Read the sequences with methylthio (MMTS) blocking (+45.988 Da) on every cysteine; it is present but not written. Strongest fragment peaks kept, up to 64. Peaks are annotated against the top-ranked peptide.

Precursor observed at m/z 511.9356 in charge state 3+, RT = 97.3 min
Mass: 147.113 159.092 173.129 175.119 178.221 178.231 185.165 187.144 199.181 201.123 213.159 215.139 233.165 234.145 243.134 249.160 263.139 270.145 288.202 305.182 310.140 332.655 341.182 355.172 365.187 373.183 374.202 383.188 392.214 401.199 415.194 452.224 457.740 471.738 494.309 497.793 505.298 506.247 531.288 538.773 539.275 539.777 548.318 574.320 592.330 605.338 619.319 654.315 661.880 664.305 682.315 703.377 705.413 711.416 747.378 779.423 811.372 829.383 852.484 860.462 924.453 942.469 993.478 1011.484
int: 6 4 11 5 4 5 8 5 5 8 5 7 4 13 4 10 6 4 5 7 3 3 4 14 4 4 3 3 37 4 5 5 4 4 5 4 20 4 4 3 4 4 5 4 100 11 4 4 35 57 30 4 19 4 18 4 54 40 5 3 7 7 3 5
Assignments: 147.113 = y1 +K, 234.145 = y2 +S, 305.182 = y3 +A, 392.214 = y4 +S, 505.298 = y5 +I, 592.330 = y6 +S, 705.413 = y7 +L, 852.484 = y8 +F, 373.183 = b3 +ESR, 682.315 = b6 +PPD, 829.383 = b7 +F, 415.194 = b7 2+, 942.469 = b8 +L, 471.738 = b8 2+, 374.202 = y4-H2O, 574.320 = y6-H2O, 355.172 = b3-H2O, 452.224 = b4-H2O, 664.305 = b6-H2O, 332.655 = b6-H2O 2+, 811.372 = b7-H2O, 924.453 = b8-H2O, 1011.484 = b9-H2O, 506.247 = b9-H2O 2+, 654.315 = a6, 173.129 = int. LS-CO, 201.123 = int. LS, 310.140 = int. PPD
Ranking: {"ESRPPDFLSISASK": 0.99}
PTMs: none; Calculated monoisotopic mass: 1532.7835 Da; Backbone bonds with an ion: 9 of 13; Residues the ladder does not order: E1-R3, P4-D6

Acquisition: This sample is of Mus musculus origin. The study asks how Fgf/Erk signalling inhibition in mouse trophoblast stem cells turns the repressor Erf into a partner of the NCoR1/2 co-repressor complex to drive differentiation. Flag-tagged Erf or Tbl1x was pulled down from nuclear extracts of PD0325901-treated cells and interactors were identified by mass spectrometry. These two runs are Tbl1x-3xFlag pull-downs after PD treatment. The proteins were cleaved with trypsin. Fragment ions were generated by HCD.